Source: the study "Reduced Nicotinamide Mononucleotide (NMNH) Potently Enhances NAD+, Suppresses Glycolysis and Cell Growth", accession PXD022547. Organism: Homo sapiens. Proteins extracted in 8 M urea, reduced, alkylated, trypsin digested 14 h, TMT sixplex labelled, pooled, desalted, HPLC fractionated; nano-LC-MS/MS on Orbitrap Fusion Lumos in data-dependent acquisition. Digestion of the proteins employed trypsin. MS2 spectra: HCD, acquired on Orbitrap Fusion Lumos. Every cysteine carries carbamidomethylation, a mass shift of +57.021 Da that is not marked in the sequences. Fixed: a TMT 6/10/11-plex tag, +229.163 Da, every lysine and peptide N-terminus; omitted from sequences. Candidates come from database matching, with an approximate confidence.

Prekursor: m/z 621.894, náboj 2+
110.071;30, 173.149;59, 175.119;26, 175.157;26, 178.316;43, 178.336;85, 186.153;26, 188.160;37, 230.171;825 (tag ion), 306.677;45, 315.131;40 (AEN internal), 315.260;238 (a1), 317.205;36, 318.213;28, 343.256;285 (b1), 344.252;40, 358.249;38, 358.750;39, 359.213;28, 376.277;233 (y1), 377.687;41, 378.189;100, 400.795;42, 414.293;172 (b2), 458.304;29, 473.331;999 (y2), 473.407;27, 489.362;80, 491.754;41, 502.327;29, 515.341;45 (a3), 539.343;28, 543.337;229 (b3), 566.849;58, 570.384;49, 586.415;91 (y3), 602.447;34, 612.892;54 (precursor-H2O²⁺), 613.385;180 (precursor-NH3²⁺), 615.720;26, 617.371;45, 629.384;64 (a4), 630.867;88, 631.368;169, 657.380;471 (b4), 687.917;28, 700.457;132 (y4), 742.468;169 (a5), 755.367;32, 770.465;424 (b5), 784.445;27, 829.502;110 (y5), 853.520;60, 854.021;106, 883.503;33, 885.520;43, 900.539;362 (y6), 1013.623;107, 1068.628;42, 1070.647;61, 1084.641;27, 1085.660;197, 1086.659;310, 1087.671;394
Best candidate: IAENLPK
Confidence: very high
Calculated mass: 1241.7749 Da
Matched intensity: 64%
Bonds covered: 6 of 6
Protein: Zinc finger RNA-binding protein (ZFR, Q96KR1)
Location: 824-830
Organism: Homo sapiens
Measured neutral mass: 1241.773 Da